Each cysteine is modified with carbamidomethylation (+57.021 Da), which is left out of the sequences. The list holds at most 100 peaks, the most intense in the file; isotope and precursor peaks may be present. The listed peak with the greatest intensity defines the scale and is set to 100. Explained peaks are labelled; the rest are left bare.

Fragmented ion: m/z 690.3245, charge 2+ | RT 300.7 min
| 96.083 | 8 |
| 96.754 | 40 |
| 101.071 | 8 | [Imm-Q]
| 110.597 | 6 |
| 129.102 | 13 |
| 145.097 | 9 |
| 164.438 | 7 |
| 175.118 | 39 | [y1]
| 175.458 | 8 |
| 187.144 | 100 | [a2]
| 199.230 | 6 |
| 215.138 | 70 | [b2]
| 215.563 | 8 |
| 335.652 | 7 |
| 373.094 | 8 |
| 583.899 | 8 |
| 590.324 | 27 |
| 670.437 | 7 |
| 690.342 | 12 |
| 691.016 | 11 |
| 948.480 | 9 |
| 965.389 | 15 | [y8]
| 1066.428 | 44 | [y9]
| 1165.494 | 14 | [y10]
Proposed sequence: TIVTCLCDGGQR (prob. 0.90)
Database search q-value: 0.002 | Order not shown by the fragments: T1-I2, C5-Q11

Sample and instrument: Organism of origin: Trichoplax sp. H2. Conditions of this sample: material: whole animals. Protein digestion was performed with trypsin. Precursors were fragmented using HCD; instrument: Q Exactive.